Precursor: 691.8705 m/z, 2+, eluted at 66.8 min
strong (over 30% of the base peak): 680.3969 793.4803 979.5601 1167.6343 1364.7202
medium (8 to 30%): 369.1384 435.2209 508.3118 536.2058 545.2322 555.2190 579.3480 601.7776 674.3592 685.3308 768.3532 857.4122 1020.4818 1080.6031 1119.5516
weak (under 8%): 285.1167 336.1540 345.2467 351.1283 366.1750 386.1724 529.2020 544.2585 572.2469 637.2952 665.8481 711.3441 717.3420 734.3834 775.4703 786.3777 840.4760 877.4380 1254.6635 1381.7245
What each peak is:
b(3)-H2O 285.1167
internal-TAY 336.1540
y(3) 345.2467
internal-TAYV 435.2209
y(4) 508.3118
b(5)-H2O 572.2469
y(5) 579.3480
y(6) 680.3969
b(6)-H2O 685.3308
y(7)-H2O 775.4703
b(7)-H2O 786.3777
y(7) 793.4803
b(8)-H2O 857.4122
y(8) 979.5601
b(9)-H2O 1020.4818
y(9) 1080.6031
b(10)-H2O 1119.5516
y(10) 1167.6343
y(11) 1254.6635
Potential peptides:
* QSSTWLTAYVVK, 99%
PTMs: none
Molecular formula: C64H99N15O19
Monoisotopic mass: 1381.7242 Da
Intensity explained: 61%
Backbone bonds with an ion: 9 of 11
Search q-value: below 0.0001
Precursor neutral mass: 1381.726 Da
Residues the ladder does not order: V10-K12

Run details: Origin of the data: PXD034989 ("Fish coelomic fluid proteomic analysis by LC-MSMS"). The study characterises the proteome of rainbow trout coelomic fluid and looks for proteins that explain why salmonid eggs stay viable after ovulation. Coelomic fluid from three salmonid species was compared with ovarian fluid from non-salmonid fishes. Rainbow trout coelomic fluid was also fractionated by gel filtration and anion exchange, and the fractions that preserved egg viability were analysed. Proteolysis: trypsin. Analysis was carried out on timsTOF Pro.